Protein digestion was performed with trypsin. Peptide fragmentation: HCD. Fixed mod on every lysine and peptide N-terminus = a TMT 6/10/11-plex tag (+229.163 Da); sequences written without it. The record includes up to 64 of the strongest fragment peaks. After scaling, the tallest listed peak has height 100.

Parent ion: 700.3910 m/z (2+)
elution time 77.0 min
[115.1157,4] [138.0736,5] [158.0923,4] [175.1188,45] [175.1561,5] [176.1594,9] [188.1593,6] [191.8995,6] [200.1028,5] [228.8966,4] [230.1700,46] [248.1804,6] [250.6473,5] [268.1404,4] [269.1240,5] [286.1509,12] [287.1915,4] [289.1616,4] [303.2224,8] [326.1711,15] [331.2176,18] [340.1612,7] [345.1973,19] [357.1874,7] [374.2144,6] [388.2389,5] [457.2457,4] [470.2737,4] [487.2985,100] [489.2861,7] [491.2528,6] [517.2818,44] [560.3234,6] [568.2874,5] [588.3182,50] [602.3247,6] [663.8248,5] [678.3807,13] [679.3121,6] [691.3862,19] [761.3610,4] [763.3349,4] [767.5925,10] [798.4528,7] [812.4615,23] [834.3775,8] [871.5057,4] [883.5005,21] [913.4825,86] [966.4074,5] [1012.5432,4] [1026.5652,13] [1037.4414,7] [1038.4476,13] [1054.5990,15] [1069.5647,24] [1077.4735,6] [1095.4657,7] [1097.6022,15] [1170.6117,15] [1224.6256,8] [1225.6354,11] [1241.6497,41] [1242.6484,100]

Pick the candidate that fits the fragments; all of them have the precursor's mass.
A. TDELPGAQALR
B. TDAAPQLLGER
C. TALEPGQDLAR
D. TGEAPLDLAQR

D fits best. Matched b and y ions per candidate: 5 for A, 7 for B, 5 for C and 16 for D.

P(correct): 99%
Interpreted peaks:
* 158.0923 = y1-NH3
* 175.1188 = y1
* 200.1028 = internal-AQ
* 230.1700 = tag ion
* 286.1509 = y2-NH3
* 303.2224 = a1
* 326.1711 = internal-PLD
* 331.2176 = b1
* 357.1874 = y3-NH3
* 374.2144 = y3
* 388.2389 = b2
* 470.2737 = y4-NH3
* 487.2985 = y4
* 489.2861 = a3
* 517.2818 = b3
* 560.3234 = a4
* 588.3182 = b4
* 602.3247 = y5
* 691.3862 = prec-H2O²⁺
* 798.4528 = b6
* 812.4615 = y7
* 883.5005 = y8
* 913.4825 = b7
* 1012.5432 = y9
* 1026.5652 = b8
* 1069.5647 = y10
* 1097.6022 = b9